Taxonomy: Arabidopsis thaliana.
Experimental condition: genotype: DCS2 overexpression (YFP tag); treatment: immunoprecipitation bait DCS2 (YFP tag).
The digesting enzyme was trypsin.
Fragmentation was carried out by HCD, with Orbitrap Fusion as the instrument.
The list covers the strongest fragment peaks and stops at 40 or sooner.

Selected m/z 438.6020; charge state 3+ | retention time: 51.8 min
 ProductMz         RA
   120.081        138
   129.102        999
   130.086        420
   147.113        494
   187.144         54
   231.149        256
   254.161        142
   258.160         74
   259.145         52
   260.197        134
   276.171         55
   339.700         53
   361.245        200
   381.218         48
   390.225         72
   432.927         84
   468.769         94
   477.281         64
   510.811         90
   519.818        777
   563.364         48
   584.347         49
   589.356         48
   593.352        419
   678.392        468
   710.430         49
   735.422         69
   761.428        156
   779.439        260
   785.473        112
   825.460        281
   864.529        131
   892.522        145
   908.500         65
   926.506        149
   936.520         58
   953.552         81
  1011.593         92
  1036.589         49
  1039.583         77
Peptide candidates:
#1 KFPRPVLDTLK 0.99
Mods: none
Calculated mass: 1312.7867 Da
Explained intensity: 72%
Bond coverage: 7 of 10
From protein: DEAD-box ATP-dependent RNA helicase 35 (RH35, Q9LU46)
Species: Arabidopsis thaliana
Order not shown by the fragments: P3-R4, P5-V6, L7-D8
Fragment assignments:
120.081 → imm(F)
129.102 → y1-H2O
130.086 → y1-NH3
147.113 → y1
254.161 → int(PR)
258.160 → b2-H2O
259.145 → b2-NH3
260.197 → y2
276.171 → b2
361.245 → y3
432.927 → parent-NH3+++
468.769 → b8-NH3++
477.281 → b8++
510.811 → y9-H2O++
519.818 → y9++
563.364 → int(PRPVL)
584.347 → b10++
589.356 → y5
593.352 → y10++
678.392 → int(PRPVLD)
785.473 → y7
936.520 → b8-NH3
953.552 → b8
1036.589 → b9-H2O